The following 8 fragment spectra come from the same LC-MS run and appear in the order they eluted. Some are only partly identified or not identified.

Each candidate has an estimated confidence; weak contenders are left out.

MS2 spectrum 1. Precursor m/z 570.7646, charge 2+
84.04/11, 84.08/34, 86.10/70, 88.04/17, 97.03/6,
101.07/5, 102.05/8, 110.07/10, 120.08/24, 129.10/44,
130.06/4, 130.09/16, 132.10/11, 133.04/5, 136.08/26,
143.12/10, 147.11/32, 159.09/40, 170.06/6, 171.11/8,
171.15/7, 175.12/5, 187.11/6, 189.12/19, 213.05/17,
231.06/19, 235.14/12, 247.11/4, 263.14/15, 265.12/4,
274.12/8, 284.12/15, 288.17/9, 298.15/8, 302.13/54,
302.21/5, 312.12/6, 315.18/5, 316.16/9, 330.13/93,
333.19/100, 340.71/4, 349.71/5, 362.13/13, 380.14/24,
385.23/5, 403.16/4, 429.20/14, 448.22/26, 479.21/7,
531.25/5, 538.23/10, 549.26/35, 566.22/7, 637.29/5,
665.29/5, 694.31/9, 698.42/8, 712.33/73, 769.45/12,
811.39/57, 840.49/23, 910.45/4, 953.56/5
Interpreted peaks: imm(K-17) 84.08 | a1 88.04 | y1-18 129.10 | y1-17 130.09 | imm(Y) 136.08 | y1 147.11 | imm(W) 159.09 | b2-18 213.05 | b2 231.06 | int(VY-28) 235.14 | int(YT-18) 247.11 | int(VY) 263.14 | int(YT) 265.12 | a3 302.13 | b3-18 312.12 | y2-18 315.18 | y2-17 316.16 | b3 330.13 | y2 333.19 | int(YTD-18) 362.13 | int(YTD) 380.14 | int(TDW) 403.16 | b4 429.20 | y3 448.22 | int(VYTD) 479.21 | y4-18 531.25 | y4 549.26 | y5-18 694.31 | y5 712.33 | y6 811.39
Peptide: (fo)-SDVVYTDWK
Match confidence: 0.85
Modified residues: formylation on the N-terminus
Matched intensity: 70%
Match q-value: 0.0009
From protein: Alpha-1-acid glycoprotein 1 (ORM1, P02763)
Species: Homo sapiens
Residues whose order the peaks leave open: S1-D2

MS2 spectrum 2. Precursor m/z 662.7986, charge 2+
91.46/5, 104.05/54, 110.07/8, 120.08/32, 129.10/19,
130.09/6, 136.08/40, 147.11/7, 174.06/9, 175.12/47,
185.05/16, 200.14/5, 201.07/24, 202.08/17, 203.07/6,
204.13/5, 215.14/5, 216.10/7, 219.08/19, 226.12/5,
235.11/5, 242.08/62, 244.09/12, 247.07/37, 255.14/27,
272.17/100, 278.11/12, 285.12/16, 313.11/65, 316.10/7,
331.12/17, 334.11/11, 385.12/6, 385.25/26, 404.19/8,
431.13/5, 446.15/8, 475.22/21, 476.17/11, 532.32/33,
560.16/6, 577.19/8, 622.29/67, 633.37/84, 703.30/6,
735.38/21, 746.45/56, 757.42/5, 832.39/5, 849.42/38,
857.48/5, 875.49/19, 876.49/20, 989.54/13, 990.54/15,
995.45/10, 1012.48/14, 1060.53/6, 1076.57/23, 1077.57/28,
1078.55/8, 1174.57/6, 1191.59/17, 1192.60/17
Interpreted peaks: imm(F) 120.08 | imm(Y) 136.08 | y1 175.12 | b2 185.05 | b3 242.08 | a4 285.12 | b4 313.11 | y3 404.19 | y4 475.22 | b5 476.17 | y5 622.29 | b7 703.30 | y6 735.38 | y7-17 832.39 | y7 849.42 | y8-17 995.45 | y8 1012.48
Peptide: SN(-nh3)GAYNIFANDR
Match confidence: 0.60

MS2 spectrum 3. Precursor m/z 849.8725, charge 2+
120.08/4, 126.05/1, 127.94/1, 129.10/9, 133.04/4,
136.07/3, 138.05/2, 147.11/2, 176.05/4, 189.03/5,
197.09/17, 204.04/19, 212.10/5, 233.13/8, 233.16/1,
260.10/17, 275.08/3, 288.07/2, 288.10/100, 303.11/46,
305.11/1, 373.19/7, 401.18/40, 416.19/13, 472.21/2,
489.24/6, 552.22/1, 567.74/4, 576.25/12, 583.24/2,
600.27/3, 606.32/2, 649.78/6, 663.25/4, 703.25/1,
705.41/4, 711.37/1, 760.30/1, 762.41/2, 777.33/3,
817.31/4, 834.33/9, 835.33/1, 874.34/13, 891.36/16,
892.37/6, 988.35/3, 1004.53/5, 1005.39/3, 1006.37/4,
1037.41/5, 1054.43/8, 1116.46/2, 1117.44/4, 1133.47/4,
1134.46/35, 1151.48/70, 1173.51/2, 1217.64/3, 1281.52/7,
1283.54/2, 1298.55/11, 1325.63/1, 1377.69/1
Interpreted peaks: imm(F) 120.08 | y1-18 129.10 | imm(C(cam)) 133.04 | imm(Y) 136.07 | y1 147.11 | b1 189.03 | a2 260.10 | int(GGC(cam)) 275.08 | b2 288.10 | a3 373.19 | b3 401.18 | y5-17 472.21 | y5 489.24 | y11-17(2+) 567.74 | y11(2+) 576.25 | y6-17 600.27 | y12(2+) 649.78 | int(PYGGC(cam)Q) 663.25 | y7-17 760.30 | y7 777.33 | y8-17 817.31 | y9-17 874.34 | y10-17 1037.41 | y10 1054.43 | y11-17 1134.46 | y11 1151.48 | y12-17 1281.52 | y12 1298.55
Peptide: (fo)-C(cam)VLFPYGGC(cam)QGNGNK
Match confidence: 0.90
Modified residues: formylation on the N-terminus, carbamidomethylation on C1 and carbamidomethylation on C9
Matched intensity: 66%
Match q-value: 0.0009
From protein: Protein AMBP (AMBP, P02760)
Species: Homo sapiens
Residues whose order the peaks leave open: Y6-G8, C9-Q10, G11-N14

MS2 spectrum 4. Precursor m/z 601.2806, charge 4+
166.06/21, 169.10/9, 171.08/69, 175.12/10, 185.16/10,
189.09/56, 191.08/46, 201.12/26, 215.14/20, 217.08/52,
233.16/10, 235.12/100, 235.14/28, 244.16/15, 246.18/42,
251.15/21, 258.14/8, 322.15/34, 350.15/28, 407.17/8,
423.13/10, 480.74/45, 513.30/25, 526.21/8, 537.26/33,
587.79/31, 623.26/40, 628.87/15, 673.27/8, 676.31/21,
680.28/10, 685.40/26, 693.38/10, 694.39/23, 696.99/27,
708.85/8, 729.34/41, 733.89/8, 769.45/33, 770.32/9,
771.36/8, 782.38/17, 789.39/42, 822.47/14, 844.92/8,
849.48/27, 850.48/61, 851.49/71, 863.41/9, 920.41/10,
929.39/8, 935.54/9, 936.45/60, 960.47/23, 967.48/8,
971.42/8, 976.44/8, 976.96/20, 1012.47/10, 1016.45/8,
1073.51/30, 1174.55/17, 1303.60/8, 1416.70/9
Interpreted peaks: a2 189.09 | b2 217.08 | y2 246.18 | int(C(cam)DF) 423.13 | y8(2+) 537.26 | y9(2+) 587.79 | int(PHLC(cam)D) 623.26 | y5 676.31 | y16(3+) 696.99 | y11(2+) 708.85 | y17(3+) 729.34 | int(PHLC(cam)DF) 770.32 | y12(2+) 782.38 | y6 789.39 | y7 936.45 | y15(2+) 976.44 | y8 1073.51 | y9 1174.55 | y10 1303.60 | y11 1416.70
Peptide: TDPHLC(cam)DFLETHFLDE(cam)EVK
Match confidence: 0.25
Competing matches: TDPHLC(cam)DFLETHFLDEE(cam)VK (confidence 0.25); TDPHLC(cam)DFLETHFLD(cam)EEVK (confidence 0.25)
The peaks do not settle the modification site.

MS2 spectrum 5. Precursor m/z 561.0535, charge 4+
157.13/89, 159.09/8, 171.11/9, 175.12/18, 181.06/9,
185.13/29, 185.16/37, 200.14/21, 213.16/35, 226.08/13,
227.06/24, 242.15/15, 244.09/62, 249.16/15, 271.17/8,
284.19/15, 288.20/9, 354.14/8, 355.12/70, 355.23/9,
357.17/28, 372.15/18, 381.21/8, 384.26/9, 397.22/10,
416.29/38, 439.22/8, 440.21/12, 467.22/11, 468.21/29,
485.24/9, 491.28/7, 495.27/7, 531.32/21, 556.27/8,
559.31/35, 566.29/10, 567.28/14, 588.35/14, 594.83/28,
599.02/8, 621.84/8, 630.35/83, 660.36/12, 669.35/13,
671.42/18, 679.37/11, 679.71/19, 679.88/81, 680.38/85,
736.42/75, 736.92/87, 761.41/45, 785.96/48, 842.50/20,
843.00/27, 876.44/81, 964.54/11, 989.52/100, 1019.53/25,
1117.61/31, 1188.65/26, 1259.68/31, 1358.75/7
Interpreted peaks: imm(W) 159.09 | a2 249.16 | b5-18 630.35 | y5 671.42 | y9 1019.53
Peptide: IYGKWYNLAIGSTCPWLKK
Match confidence: 0.40

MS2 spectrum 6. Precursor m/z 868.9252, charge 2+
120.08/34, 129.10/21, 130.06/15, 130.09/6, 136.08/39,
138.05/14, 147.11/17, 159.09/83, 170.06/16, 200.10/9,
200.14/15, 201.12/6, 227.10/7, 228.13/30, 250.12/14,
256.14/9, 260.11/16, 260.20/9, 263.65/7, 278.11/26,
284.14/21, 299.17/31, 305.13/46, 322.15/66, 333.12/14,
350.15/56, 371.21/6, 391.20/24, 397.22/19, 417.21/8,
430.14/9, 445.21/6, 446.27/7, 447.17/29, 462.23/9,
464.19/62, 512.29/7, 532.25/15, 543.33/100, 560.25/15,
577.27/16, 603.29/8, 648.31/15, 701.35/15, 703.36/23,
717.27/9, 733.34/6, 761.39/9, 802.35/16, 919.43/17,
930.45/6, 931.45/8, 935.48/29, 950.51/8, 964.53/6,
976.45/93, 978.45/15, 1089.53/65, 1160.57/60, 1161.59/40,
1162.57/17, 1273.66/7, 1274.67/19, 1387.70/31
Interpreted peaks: y1-18 129.10 | y1-17 130.09 | imm(Y) 136.08 | y1 147.11 | imm(W) 159.09 | int(NL-28) 200.14 | int(NL) 228.13 | int(PW-28) 256.14 | y2 260.20 | int(YN) 278.11 | int(PW) 284.14 | int(NLA) 299.17 | a2 322.15 | b2 350.15 | int(YNL) 391.20 | int(PWL) 397.22 | y3 446.27 | b3-17 447.17 | int(YNLA) 462.23 | b3 464.19 | y4 543.33 | b4-17 560.25 | b4 577.27 | b5 648.31 | y5 703.36 | b6 761.39 | y7 919.43 | y8 976.45 | y9 1089.53 | y10 1160.57 | y11 1273.66 | y12 1387.70
Peptide: WYNLAIGS(fo)TC(cam)PWLK
Match confidence: 0.45
Competing matches: WYNLAIGST(fo)C(cam)PWLK (confidence 0.40)
The peaks do not settle the modification site.
From protein: Protein AMBP (AMBP, P02760)
Species: Homo sapiens

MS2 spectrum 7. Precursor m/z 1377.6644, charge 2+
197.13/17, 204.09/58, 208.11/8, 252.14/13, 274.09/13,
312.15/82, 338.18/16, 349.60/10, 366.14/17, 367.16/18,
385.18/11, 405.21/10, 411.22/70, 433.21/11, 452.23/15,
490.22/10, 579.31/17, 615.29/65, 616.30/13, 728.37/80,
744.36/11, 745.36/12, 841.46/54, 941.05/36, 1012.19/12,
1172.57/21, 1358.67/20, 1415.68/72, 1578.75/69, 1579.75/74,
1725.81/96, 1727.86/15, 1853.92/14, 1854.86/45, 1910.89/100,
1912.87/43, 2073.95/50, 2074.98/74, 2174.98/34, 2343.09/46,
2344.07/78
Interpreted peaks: nothing assigned
Peptide: unknown

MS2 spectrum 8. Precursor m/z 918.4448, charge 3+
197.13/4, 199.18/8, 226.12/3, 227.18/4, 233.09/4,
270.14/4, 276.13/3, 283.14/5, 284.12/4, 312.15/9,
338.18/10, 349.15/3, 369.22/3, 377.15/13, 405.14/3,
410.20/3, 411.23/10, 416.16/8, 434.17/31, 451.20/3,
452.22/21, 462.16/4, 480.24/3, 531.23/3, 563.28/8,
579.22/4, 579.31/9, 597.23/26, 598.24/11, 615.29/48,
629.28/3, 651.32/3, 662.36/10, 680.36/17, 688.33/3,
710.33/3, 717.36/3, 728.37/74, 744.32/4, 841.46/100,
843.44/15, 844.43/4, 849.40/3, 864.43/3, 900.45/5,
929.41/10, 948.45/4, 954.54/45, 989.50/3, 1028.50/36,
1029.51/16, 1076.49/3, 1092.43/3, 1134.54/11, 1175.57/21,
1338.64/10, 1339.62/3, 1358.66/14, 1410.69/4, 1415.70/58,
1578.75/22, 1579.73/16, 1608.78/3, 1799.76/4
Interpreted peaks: b2 197.13 | int(II-28) 199.18 | int(II) 227.18 | int(PAT) 270.14 | int(QF) 276.13 | int(DPA) 284.12 | int(PVD) 312.15 | y2 338.18 | int(YGQ) 349.15 | int(GD(-h2o)SY) 405.14 | b4 411.23 | y3 452.22 | int(PVDPA) 480.24 | b6 579.31 | y4 615.29 | y10(2+) 651.32 | b7-18 662.36 | b7 680.36 | y5 728.37 | y6 841.46 | b9 900.45 | y7 954.54 | b10 1028.50 | b11 1175.57 | b12 1338.64 | y11 1358.66 | y12 1415.70 | y13 1578.75 | b17 1799.76
Peptide: VPVDPATYGQFYGGD(-h2o)SYIILYNYR
Match confidence: 0.80
Competing matches: VPVDPATYGQFYGGDS(-h2o)YIILYNYR (confidence 0.05)
The peaks do not settle the modification site.

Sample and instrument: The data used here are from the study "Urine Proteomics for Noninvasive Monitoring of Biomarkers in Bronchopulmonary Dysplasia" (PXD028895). The sample is from Homo sapiens. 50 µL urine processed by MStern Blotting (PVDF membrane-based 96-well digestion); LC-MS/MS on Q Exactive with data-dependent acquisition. Sample conditions: material: urine; time: within 72 hours of birth; extract: MStern Blotting tryptic digest. Peptides were produced with trypsin as the protease. Instrument: Q Exactive; fragmentation: HCD.